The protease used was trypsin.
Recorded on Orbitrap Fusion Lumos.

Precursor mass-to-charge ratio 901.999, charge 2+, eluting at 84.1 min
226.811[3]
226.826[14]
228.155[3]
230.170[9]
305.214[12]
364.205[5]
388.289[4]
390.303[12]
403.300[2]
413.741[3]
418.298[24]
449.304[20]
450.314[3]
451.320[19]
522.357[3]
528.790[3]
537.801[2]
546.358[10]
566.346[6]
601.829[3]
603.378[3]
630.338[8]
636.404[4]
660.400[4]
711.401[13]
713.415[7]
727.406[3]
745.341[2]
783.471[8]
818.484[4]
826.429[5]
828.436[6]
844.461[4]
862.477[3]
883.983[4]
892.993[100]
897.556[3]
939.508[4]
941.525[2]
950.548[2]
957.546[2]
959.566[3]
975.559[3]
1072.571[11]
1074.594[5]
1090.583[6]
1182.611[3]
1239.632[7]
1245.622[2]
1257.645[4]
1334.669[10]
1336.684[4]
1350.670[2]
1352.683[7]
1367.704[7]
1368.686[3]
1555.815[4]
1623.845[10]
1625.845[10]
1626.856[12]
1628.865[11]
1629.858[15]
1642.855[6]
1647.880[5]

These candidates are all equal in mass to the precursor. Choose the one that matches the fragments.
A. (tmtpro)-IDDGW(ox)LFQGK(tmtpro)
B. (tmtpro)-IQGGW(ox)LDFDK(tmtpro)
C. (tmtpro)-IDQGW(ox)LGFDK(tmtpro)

(tmtpro)-IQGGW(ox)LDFDK(tmtpro), candidate B.

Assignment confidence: 90%
What each peak is: y1 = 451.32, y2 = 566.35, y3 = 713.42, y4 = 828.44, y5 = 941.53, y8 = 1257.65, b1 = 418.30, b2 = 546.36, b3 = 603.38, b4 = 660.40, b5 = 862.48, b6 = 975.56, b7 = 1090.58, b9 = 1352.68, y7-H2O = 1182.61, y8-H2O = 1239.63, y9-NH3 = 1368.69, b5-H2O = 844.46, b6-H2O = 957.55, b7-H2O = 1072.57, b9-H2O = 1334.67, a1 = 390.30, p-H2O^2+ = 892.99, intact tag = 305.21